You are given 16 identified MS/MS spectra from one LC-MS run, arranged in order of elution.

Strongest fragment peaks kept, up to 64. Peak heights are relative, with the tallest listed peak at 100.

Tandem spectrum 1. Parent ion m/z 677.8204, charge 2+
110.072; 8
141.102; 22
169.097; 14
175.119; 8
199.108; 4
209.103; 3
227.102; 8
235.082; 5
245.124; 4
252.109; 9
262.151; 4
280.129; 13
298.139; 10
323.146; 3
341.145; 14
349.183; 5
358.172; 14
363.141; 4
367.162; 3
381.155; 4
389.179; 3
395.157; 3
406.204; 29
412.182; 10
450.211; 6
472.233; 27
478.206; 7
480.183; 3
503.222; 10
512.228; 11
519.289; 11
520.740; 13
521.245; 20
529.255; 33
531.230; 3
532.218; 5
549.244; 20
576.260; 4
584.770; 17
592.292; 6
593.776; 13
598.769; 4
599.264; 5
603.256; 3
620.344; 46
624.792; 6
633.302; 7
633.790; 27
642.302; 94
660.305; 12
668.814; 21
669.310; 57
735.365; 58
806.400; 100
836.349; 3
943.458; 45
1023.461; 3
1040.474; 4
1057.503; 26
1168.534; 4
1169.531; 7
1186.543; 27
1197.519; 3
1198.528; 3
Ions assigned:
175.119 → y1+
262.151 → y2+
349.183 → y3+
406.204 → y4+
519.289 → y5+
735.365 → y7+
806.400 → y8+
943.458 → y9+
472.233 → y9++
1057.503 → y10+
529.255 → y10++
1186.543 → y11+
593.776 → y11++
642.302 → y12++
169.097 → b2+
298.139 → b3+
412.182 → b4+
549.244 → b5+
836.349 → b8+
245.124 → y2-NH3+
389.179 → y4-NH3+
1040.474 → y10-NH3+
520.740 → y10-NH3++
1168.534 → y11-H2O+
584.770 → y11-H2O++
633.302 → y12-H2O++
633.790 → y12-NH3++
280.129 → b3-H2O+
395.157 → b4-NH3+
531.230 → b5-H2O+
532.218 → b5-NH3+
603.256 → b6-NH3+
141.102 → a2+
521.245 → a5+
668.814 → precursor-H2O++
669.310 → precursor-NH3++
199.108 → int(PE-CO)
209.103 → int(HA)
227.102 → int(PE)
252.109 → int(NH)
323.146 → int(NHA)
341.145 → int(PEN)
363.141 → int(ENH-H2O)
381.155 → int(ENH)
478.206 → int(PENH)
110.072 → imm(H)
Proposed sequence: APENHADTIGSSR, 99%
Modified residues: none | Monoisotopic mass: 1353.6273 Da | Observed mass: 1353.626 Da

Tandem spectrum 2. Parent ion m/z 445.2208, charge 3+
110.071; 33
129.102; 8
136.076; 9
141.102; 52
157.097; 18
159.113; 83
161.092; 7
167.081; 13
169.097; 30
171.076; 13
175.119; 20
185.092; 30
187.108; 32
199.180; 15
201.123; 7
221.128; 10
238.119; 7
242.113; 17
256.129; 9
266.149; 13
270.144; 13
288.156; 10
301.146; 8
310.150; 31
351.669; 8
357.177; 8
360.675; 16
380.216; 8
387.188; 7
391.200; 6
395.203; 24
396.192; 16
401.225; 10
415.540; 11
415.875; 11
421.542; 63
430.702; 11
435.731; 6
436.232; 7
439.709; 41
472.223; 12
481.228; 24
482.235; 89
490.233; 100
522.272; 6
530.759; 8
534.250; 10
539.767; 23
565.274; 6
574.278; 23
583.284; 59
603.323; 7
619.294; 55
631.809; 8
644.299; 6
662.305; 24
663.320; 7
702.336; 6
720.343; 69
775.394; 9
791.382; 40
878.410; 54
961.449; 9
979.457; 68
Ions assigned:
175.119 → y1+
395.203 → y3+
482.235 → y4+
619.294 → y5+
310.150 → y5++
720.343 → y6+
360.675 → y6++
791.382 → y7+
396.192 → y7++
878.410 → y8+
439.709 → y8++
979.457 → y9+
490.233 → y9++
539.767 → y10++
583.284 → y11++
631.809 → y12++
421.542 → y12+++
169.097 → b2+
256.129 → b3+
301.146 → y5-H2O++
702.336 → y6-H2O+
351.669 → y6-H2O++
387.188 → y7-H2O++
430.702 → y8-H2O++
961.449 → y9-H2O+
481.228 → y9-H2O++
530.759 → y10-H2O++
574.278 → y11-H2O++
238.119 → b3-H2O+
141.102 → a2+
157.097 → int(PS-CO)
159.113 → int(SV-CO)
167.081 → int(PS-H2O)
185.092 → int(PS)
187.108 → int(SV)
201.123 → int(VT)
270.144 → int(SVT-H2O)
288.156 → int(SVT)
110.071 → imm(H)
136.076 → imm(Y)
Proposed sequence: APSVTSATHSGYR, 99%
Modified residues: none | Monoisotopic mass: 1332.6422 Da | Observed mass: 1332.641 Da

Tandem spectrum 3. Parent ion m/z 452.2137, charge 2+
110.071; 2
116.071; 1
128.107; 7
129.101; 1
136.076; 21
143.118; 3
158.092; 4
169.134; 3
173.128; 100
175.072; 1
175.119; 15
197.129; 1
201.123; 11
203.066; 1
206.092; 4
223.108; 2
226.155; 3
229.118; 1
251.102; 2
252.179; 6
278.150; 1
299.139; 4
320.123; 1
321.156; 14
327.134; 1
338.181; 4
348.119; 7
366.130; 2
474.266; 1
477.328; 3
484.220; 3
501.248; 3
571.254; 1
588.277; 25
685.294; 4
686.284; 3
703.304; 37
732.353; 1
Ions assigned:
175.119 → y1+
338.181 → y2+
501.248 → y3+
588.277 → y4+
703.304 → y5+
201.123 → b2+
158.092 → y1-NH3+
321.156 → y2-NH3+
484.220 → y3-NH3+
571.254 → y4-NH3+
685.294 → y5-H2O+
686.284 → y5-NH3+
173.128 → a2+
175.072 → int(DS-CO)
203.066 → int(DS)
223.108 → int(SY-CO)
229.118 → int(ID)
251.102 → int(SY)
299.139 → int(YY-CO)
327.134 → int(YY)
348.119 → int(DSY-H2O)
366.130 → int(DSY)
136.076 → imm(Y)
Proposed sequence: SIDSYYR, 99%
Modified residues: none | Monoisotopic mass: 902.4134 Da | Observed mass: 902.413 Da

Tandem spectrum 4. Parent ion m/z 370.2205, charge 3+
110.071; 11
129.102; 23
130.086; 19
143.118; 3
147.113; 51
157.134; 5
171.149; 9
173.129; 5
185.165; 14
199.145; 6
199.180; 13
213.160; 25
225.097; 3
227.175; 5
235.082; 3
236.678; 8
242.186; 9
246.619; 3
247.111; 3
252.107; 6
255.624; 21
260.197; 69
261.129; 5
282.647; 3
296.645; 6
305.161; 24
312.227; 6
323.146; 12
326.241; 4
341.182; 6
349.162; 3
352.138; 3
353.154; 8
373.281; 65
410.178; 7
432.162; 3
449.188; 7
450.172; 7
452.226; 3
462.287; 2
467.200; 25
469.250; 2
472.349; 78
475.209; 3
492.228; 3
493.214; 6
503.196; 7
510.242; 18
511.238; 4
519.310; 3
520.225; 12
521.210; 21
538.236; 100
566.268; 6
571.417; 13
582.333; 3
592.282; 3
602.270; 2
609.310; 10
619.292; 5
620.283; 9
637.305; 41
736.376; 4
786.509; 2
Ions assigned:
147.113 → y1+
260.197 → y2+
373.281 → y3+
472.349 → y4+
236.678 → y4++
571.417 → y5+
786.509 → y8+
462.287 → y9++
519.310 → y10++
323.146 → b3+
410.178 → b4+
467.200 → b5+
538.236 → b6+
637.305 → b7+
736.376 → b8+
129.102 → y1-H2O+
130.086 → y1-NH3+
242.186 → y2-H2O+
449.188 → b5-H2O+
450.172 → b5-NH3+
225.097 → b5-H2O++
520.225 → b6-H2O+
521.210 → b6-NH3+
619.292 → b7-H2O+
620.283 → b7-NH3+
510.242 → a6+
609.310 → a7+
171.149 → int(VV-CO)
185.165 → int(VL-CO)
199.145 → int(VV)
199.180 → int(LL-CO)
213.160 → int(VL)
227.175 → int(LL)
252.107 → int(NH)
312.227 → int(VVL)
326.241 → int(VLL)
353.154 → int(HSGA)
110.071 → imm(H)
Proposed sequence: ANHSGAVVLLK, 99%
Modified residues: none | Monoisotopic mass: 1107.6400 Da | Observed mass: 1107.640 Da

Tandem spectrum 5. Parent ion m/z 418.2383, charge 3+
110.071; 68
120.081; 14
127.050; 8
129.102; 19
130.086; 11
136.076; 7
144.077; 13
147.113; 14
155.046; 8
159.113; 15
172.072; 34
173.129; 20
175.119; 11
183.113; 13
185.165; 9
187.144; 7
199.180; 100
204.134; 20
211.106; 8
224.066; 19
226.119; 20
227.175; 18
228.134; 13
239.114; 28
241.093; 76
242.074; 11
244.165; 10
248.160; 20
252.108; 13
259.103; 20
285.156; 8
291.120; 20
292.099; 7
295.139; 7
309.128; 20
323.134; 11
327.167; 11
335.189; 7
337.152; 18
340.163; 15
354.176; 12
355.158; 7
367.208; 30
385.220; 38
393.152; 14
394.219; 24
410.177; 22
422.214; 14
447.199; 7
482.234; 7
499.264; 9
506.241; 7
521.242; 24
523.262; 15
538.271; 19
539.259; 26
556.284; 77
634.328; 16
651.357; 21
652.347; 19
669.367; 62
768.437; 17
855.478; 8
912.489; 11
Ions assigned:
147.113 → y1+
248.160 → y2+
385.220 → y3+
499.264 → y4+
556.284 → y5+
669.367 → y6+
335.189 → y6++
768.437 → y7+
855.478 → y8+
912.489 → y9+
227.175 → b2+
129.102 → y1-H2O+
130.086 → y1-NH3+
367.208 → y3-H2O+
482.234 → y4-NH3+
538.271 → y5-H2O+
539.259 → y5-NH3+
651.357 → y6-H2O+
652.347 → y6-NH3+
199.180 → a2+
144.077 → int(NG-CO)
172.072 → int(NG)
228.134 → int(LN)
239.114 → int(HT)
241.093 → int(NGS-H2O)
252.108 → int(NH)
259.103 → int(NGS)
285.156 → int(LNG)
410.177 → int(GNHT)
422.214 → int(LGNH)
110.071 → imm(H)
Proposed sequence: LLNGSVLGNHTK, 99%
Modified residues: none | Monoisotopic mass: 1251.6935 Da | Observed mass: 1251.693 Da

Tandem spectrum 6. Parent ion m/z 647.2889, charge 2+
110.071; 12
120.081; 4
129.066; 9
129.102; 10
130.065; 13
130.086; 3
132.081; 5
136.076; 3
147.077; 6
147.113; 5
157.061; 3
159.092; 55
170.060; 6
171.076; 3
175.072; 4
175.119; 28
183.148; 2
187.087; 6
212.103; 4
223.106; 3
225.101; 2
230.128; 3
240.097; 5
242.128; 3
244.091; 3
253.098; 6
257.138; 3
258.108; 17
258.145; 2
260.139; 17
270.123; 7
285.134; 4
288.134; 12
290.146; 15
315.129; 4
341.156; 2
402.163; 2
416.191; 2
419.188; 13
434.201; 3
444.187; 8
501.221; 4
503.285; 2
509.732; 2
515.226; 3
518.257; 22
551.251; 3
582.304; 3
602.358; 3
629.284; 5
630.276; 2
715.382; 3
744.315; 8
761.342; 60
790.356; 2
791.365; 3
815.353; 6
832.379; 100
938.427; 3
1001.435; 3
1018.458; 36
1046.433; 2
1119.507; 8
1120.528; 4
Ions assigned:
175.119 → y1+
290.146 → y2+
419.188 → y3+
518.257 → y4+
761.342 → y6+
832.379 → y7+
1018.458 → y8+
509.732 → y8++
1119.507 → y9+
175.072 → b2+
402.163 → y3-NH3+
629.284 → y5-H2O+
630.276 → y5-NH3+
744.315 → y6-NH3+
815.353 → y7-NH3+
1001.435 → y8-NH3+
551.251 → y9-H2O++
157.061 → b2-H2O+
258.108 → b3-H2O+
444.187 → b4-H2O+
515.226 → b5-H2O+
147.077 → a2+
244.091 → int(NE)
260.139 → int(TW-CO)
270.123 → int(TW-H2O)
288.134 → int(TW)
315.129 → int(ANE)
159.092 → imm(W)
Proposed sequence: SSTWANEVEDR, 99%
Modified residues: none | Monoisotopic mass: 1292.5633 Da | Observed mass: 1292.563 Da

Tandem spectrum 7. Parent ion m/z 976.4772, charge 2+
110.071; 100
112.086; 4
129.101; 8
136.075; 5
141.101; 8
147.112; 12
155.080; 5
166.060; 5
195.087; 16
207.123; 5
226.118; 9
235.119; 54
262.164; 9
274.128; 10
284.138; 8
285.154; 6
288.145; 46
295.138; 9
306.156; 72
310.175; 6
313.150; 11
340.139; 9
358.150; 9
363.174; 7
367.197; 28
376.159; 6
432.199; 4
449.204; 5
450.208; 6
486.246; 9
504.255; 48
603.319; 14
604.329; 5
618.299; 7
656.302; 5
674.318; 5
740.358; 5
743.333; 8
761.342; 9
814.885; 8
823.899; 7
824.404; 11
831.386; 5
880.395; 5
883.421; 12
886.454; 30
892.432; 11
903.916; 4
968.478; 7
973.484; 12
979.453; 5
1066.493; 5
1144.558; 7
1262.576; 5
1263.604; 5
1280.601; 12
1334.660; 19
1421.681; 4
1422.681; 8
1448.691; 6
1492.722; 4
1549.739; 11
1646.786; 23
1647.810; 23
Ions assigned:
147.112 → y1+
310.175 → y2+
367.197 → y3+
504.255 → y4+
603.319 → y5+
886.454 → y7+
973.484 → y8+
1334.660 → y11+
1421.681 → y12+
1492.722 → y13+
1549.739 → y14+
1646.786 → y15+
823.899 → y15++
892.432 → y16++
306.156 → b3+
618.299 → b7+
979.453 → b10+
1066.493 → b11+
1448.691 → b14+
129.101 → y1-H2O+
486.246 → y4-H2O+
883.421 → y16-H2O++
288.145 → b3-H2O+
141.101 → a2+
155.080 → int(PG)
195.087 → int(HG)
207.123 → int(PH-CO)
226.118 → int(PGA)
235.119 → int(PH)
284.138 → int(PW)
313.150 → int(PGAS)
358.150 → int(HGY)
363.174 → int(HPGA)
449.204 → int(SPTY)
110.071 → imm(H)
136.075 → imm(Y)
824.404 → y15++ M+1
Proposed sequence: APHPGASPTYSPWVHGYK, 99%
Modified residues: none | Monoisotopic mass: 1950.9377 Da | Observed mass: 1950.940 Da

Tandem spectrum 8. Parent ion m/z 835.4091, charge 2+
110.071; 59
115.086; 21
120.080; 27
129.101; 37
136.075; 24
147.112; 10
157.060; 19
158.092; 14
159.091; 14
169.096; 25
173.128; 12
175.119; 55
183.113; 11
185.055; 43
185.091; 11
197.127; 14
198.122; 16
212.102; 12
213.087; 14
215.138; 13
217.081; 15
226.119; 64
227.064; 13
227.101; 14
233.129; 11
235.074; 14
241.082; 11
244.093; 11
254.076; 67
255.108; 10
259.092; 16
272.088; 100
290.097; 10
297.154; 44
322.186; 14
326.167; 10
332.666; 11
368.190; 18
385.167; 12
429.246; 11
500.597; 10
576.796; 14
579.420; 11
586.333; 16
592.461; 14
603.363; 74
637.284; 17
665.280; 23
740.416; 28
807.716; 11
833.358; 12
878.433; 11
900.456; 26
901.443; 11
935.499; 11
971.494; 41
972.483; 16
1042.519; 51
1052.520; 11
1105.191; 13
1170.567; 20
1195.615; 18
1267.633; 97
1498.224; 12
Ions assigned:
175.119 → y1+
322.186 → y2+
603.363 → y5+
740.416 → y6+
900.456 → y7+
971.494 → y8+
1042.519 → y9+
1170.567 → y10+
1267.633 → y11+
290.097 → b3+
158.092 → y1-NH3+
586.333 → y5-NH3+
185.055 → b2-H2O+
272.088 → b3-H2O+
385.167 → b4-H2O+
169.096 → int(PA)
198.122 → int(PQ-CO)
226.119 → int(PQ)
297.154 → int(PQA)
368.190 → int(PQAA)
429.246 → int(PAIF)
665.280 → int(PQAAC(cam)H)
110.071 → imm(H)
120.080 → imm(F)
Proposed sequence: DSSLPQAAC(cam)HPAIFR, 99%
Modified residues: carbamidomethylation on C9 | Monoisotopic mass: 1668.8042 Da | Observed mass: 1668.804 Da

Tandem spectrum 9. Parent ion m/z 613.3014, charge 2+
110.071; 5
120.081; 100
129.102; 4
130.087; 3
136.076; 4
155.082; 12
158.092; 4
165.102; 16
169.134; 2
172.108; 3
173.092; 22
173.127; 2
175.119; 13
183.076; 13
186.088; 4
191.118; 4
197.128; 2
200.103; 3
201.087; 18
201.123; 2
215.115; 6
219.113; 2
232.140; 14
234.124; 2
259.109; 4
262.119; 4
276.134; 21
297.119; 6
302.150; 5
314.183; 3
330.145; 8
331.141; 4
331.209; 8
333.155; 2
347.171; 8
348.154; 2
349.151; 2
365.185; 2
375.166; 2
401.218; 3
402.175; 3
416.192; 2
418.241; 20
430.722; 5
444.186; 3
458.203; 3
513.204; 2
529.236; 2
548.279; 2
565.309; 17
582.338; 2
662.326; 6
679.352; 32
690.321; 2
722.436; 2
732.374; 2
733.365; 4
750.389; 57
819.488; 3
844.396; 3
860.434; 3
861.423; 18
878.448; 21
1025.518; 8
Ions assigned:
175.119 → y1+
232.140 → y2+
331.209 → y3+
418.241 → y4+
565.309 → y5+
679.352 → y6+
750.389 → y7+
878.448 → y8+
1025.518 → y9+
201.087 → b2+
348.154 → b3+
158.092 → y1-NH3+
215.115 → y2-NH3+
314.183 → y3-NH3+
401.218 → y4-NH3+
548.279 → y5-NH3+
662.326 → y6-NH3+
732.374 → y7-H2O+
733.365 → y7-NH3+
860.434 → y8-H2O+
861.423 → y8-NH3+
430.722 → y8-H2O++
183.076 → b2-H2O+
330.145 → b3-H2O+
458.203 → b4-H2O+
529.236 → b5-H2O+
173.092 → a2+
172.108 → int(QA-CO)
186.088 → int(AN)
191.118 → int(AF-CO)
200.103 → int(QA)
219.113 → int(AF)
234.124 → int(NF-CO)
262.119 → int(NF)
276.134 → int(FQ)
331.141 → int(NFS-H2O)
333.155 → int(ANF)
347.171 → int(AFQ)
349.151 → int(NFS)
120.081 → imm(F)
Proposed sequence: EAFQANFSVGR, 99%
Modified residues: none | Monoisotopic mass: 1224.5887 Da | Observed mass: 1224.588 Da

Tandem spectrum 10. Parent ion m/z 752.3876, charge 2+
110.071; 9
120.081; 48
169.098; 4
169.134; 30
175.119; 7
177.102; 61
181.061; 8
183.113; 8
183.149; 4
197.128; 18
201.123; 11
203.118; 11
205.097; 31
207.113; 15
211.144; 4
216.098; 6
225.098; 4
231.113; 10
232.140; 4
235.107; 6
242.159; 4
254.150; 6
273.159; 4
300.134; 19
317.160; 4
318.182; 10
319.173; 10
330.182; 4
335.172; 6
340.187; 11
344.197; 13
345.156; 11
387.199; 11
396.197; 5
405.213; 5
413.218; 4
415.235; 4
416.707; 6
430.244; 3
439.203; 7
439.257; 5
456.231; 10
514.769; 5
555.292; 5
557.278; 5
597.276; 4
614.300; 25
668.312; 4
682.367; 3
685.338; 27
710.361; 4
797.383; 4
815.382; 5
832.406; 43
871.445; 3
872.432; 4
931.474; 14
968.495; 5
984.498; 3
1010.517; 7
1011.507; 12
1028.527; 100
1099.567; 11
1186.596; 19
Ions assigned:
175.119 → y1+
232.140 → y2+
319.173 → y3+
456.231 → y4+
557.278 → y5+
614.300 → y6+
685.338 → y7+
832.406 → y8+
416.707 → y8++
931.474 → y9+
1028.527 → y10+
514.769 → y10++
1099.567 → y11+
1186.596 → y12+
205.097 → b2+
318.182 → b3+
405.213 → b4+
439.203 → y4-NH3+
597.276 → y6-NH3+
668.312 → y7-NH3+
815.382 → y8-NH3+
1010.517 → y10-H2O+
1011.507 → y10-NH3+
387.199 → b4-H2O+
555.292 → b6-H2O+
177.102 → a2+
169.098 → int(AP)
169.134 → int(PV-CO)
183.113 → int(LS-H2O)
197.128 → int(PV)
201.123 → int(LS)
225.098 → int(HS)
344.197 → int(PVF)
415.235 → int(APVF)
110.071 → imm(H)
120.081 → imm(F)
Proposed sequence: GFLSAPVFAGTHSGR, 99%
Modified residues: none | Monoisotopic mass: 1502.7630 Da | Observed mass: 1502.761 Da

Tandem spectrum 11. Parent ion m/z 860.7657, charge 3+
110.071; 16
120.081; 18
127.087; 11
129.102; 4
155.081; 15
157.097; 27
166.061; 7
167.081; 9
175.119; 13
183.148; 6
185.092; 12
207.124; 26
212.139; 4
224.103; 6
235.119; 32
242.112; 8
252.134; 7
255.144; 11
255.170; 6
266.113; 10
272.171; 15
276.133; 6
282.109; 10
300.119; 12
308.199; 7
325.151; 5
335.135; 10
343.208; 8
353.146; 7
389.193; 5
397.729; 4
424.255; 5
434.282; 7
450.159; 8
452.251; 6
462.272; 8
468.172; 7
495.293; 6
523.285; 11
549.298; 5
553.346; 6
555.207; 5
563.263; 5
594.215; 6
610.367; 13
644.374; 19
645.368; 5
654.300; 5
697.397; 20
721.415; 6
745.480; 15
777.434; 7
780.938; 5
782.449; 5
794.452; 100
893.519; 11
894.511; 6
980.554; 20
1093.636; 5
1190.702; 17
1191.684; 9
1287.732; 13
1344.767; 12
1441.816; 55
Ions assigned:
175.119 → y1+
272.171 → y2+
343.208 → y3+
553.346 → y5+
610.367 → y6+
697.397 → y7+
794.452 → y8+
397.729 → y8++
893.519 → y9+
980.554 → y10+
1093.636 → y11+
1287.732 → y13+
644.374 → y13++
1344.767 → y14+
1441.816 → y15+
721.415 → y15++
255.144 → y2-NH3+
780.938 → y16-H2O++
266.113 → b3-H2O+
353.146 → b4-H2O+
468.172 → b5-H2O+
555.207 → b6-H2O+
127.087 → int(GP-CO)
155.081 → int(GP)
157.097 → int(PS-CO)
167.081 → int(PS-H2O)
185.092 → int(PS)
207.124 → int(PH-CO)
224.103 → int(GPS-H2O)
235.119 → int(PH)
242.112 → int(GPS)
252.134 → int(PGP)
276.133 → int(FQ)
282.109 → int(PSD-H2O)
300.119 → int(PSD)
308.199 → int(PPL)
389.193 → int(PHPG)
452.251 → int(PSGPL)
462.272 → int(PGPPL)
523.285 → int(PSGPLA)
110.071 → imm(H)
120.081 → imm(F)
Proposed sequence: EGPSDSGFQPHPGPPLSVPSGPLAPR, 99%
Modified residues: none | Monoisotopic mass: 2579.2769 Da | Observed mass: 2579.275 Da

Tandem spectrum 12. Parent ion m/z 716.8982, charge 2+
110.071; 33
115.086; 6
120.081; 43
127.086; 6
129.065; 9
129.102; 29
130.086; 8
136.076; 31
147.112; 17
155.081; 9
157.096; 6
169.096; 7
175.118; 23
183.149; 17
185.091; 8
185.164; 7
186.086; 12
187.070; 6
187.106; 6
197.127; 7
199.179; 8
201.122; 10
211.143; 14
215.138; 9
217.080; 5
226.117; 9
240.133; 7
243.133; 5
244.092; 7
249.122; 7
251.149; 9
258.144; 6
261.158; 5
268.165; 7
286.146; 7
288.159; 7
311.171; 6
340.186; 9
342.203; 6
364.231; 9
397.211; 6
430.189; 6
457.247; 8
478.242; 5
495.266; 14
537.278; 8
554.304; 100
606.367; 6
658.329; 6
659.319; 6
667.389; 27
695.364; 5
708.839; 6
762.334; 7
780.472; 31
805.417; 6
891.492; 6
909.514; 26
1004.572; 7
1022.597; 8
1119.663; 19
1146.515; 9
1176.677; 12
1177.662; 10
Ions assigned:
175.118 → y1+
457.247 → y5+
554.304 → y6+
667.389 → y7+
780.472 → y8+
909.514 → y9+
1022.597 → y10+
1119.663 → y11+
1176.677 → y12+
129.065 → b2+
186.086 → b3+
537.278 → y6-NH3+
891.492 → y9-H2O+
1004.572 → y10-H2O+
226.117 → int(AGP)
268.165 → int(GPL)
340.186 → int(PLE)
Proposed sequence: AGGAGPLELLPGGPAR, 99%
Modified residues: none | Monoisotopic mass: 1431.7834 Da | Observed mass: 1431.782 Da

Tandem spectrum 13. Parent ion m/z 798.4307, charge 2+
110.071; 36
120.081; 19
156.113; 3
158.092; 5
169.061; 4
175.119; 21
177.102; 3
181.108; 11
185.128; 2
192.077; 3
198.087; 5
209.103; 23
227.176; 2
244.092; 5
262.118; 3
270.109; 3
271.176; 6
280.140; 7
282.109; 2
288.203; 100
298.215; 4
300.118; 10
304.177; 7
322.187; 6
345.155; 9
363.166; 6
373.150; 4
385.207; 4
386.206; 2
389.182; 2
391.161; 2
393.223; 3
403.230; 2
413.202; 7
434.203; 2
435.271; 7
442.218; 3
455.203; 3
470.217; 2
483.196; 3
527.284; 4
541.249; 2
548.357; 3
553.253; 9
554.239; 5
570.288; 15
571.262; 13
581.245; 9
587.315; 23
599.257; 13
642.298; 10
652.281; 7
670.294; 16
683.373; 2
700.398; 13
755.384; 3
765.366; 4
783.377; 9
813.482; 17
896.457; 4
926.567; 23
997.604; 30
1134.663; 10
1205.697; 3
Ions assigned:
175.119 → y1+
288.203 → y2+
403.230 → y3+
587.315 → y5+
700.398 → y6+
813.482 → y7+
926.567 → y8+
997.604 → y9+
1134.663 → y10+
1205.697 → y11+
244.092 → b3+
391.161 → b4+
599.257 → b6+
670.294 → b7+
783.377 → b8+
896.457 → b9+
158.092 → y1-NH3+
271.176 → y2-NH3+
386.206 → y3-NH3+
570.288 → y5-NH3+
683.373 → y6-NH3+
169.061 → b2-H2O+
373.150 → b4-H2O+
581.245 → b6-H2O+
652.281 → b7-H2O+
765.366 → b8-H2O+
363.166 → a4+
571.262 → a6+
642.298 → a7+
755.384 → a8+
181.108 → int(AH-CO)
185.128 → int(AL)
209.103 → int(AH)
227.176 → int(LL)
262.118 → int(GGF)
280.140 → int(AHA)
282.109 → int(PSD-H2O)
298.215 → int(ALL)
300.118 → int(PSD)
322.187 → int(HAL)
393.223 → int(AHAL)
413.202 → int(LPSD)
435.271 → int(HALL)
110.071 → imm(H)
120.081 → imm(F)
Proposed sequence: EGGFAHALLLPSDLR, 99%
Modified residues: none | Monoisotopic mass: 1594.8467 Da | Observed mass: 1594.847 Da

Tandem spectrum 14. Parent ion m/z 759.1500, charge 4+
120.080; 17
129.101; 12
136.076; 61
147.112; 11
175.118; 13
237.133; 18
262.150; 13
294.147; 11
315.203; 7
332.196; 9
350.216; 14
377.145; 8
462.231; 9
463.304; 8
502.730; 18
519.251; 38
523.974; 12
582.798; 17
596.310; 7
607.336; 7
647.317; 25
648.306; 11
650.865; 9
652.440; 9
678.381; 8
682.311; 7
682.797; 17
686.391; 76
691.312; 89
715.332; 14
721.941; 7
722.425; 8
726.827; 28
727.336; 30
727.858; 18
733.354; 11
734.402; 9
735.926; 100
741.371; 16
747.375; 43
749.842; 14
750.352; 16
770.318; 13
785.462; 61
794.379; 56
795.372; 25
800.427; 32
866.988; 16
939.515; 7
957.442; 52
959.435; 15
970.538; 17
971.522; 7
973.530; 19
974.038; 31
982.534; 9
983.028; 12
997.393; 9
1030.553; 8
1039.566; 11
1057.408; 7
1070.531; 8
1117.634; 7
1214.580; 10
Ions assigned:
175.118 → y1+
262.150 → y2+
462.231 → y4+
519.251 → y5+
647.317 → y6+
794.379 → y7+
957.442 → y8+
1070.531 → y9+
1214.580 → y11+
237.133 → b2+
350.216 → b3+
463.304 → b4+
650.865 → b12++
686.391 → b13++
735.926 → b14++
785.462 → b15++
523.974 → b15+++
866.988 → b16++
607.336 → b17+++
982.534 → b19++
973.530 → b19-H2O++
1030.553 → b20-NH3++
120.080 → imm(F)
136.076 → imm(Y)
974.038 → b19-H2O++ M+1
983.028 → b19++ M+1
Proposed sequence: VHILPRPLESTGAVVYSGSLYFQGAESR, 99%
Modified residues: none | Monoisotopic mass: 3032.5720 Da | Observed mass: 3032.571 Da

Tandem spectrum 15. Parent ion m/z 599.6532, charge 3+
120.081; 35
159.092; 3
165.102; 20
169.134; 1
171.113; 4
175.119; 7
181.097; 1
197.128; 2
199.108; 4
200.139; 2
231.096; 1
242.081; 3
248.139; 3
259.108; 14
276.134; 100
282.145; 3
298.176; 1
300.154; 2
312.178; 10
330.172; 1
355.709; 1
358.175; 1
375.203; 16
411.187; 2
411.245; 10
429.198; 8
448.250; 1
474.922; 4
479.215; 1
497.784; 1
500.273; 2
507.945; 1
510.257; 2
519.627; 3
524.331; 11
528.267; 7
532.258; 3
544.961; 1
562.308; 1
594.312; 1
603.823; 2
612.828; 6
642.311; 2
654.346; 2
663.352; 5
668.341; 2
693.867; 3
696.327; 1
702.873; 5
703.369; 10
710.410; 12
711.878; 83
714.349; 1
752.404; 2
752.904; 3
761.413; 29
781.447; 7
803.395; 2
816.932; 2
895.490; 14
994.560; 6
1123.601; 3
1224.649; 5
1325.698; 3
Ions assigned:
175.119 → y1+
312.178 → y2+
411.245 → y3+
524.331 → y4+
710.410 → y5+
355.709 → y5++
781.447 → y6+
895.490 → y7+
448.250 → y7++
994.560 → y8+
497.784 → y8++
1123.601 → y9+
562.308 → y9++
1224.649 → y10+
612.828 → y10++
1325.698 → y11+
663.352 → y11++
711.878 → y12++
474.922 → y12+++
761.413 → y13++
507.945 → y13+++
276.134 → b2+
375.203 → b3+
803.395 → b7+
603.823 → y10-H2O++
654.346 → y11-H2O++
702.873 → y12-H2O++
703.369 → y12-NH3++
752.404 → y13-H2O++
752.904 → y13-NH3++
816.932 → y14-NH3++
259.108 → b2-NH3+
358.175 → b3-NH3+
248.139 → a2+
169.134 → int(VP-CO)
171.113 → int(PT-CO)
181.097 → int(PT-H2O)
197.128 → int(VP)
199.108 → int(PT)
231.096 → int(TE)
282.145 → int(PTT-H2O)
298.176 → int(VPT)
300.154 → int(PTT)
429.198 → int(PTTE)
528.267 → int(PTTEV)
642.311 → int(PTTEVN)
120.081 → imm(F)
159.092 → imm(W)
Proposed sequence: FQVPTTEVNAWLVHR, 99%
Modified residues: none | Monoisotopic mass: 1795.9370 Da | Observed mass: 1795.938 Da

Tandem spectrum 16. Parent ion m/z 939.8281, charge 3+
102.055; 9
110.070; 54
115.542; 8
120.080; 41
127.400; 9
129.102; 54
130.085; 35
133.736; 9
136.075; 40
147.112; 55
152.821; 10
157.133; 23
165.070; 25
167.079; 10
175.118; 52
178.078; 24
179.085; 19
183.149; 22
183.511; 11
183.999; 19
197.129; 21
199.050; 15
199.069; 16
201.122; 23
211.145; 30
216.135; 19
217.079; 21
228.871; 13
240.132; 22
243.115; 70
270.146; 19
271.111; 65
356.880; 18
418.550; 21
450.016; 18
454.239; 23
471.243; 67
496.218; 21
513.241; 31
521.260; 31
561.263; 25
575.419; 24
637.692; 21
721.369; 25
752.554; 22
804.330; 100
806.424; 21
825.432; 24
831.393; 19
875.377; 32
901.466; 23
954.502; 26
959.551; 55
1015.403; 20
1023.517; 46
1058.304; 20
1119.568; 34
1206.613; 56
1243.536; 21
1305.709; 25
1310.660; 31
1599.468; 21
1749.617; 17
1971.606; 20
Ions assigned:
175.118 → y1+
959.551 → y9+
1119.568 → y10+
1206.613 → y11+
1305.709 → y12+
825.432 → b7+
954.502 → b8+
521.260 → b9++
721.369 → b13++
806.424 → b15++
240.132 → b4-NH3++
1023.517 → b9-H2O+
1310.660 → b12-H2O+
102.055 → imm(E)
Proposed sequence: RPEILTDESLSSLAVSC(cam)PLTSLVSSR, 90%
Modified residues: carbamidomethylation on C17 | Monoisotopic mass: 2816.4590 Da | Observed mass: 2816.462 Da

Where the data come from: The sample: run type: standard. Tandem mass spectra were obtained by HCD. The peptides are synthetic standards.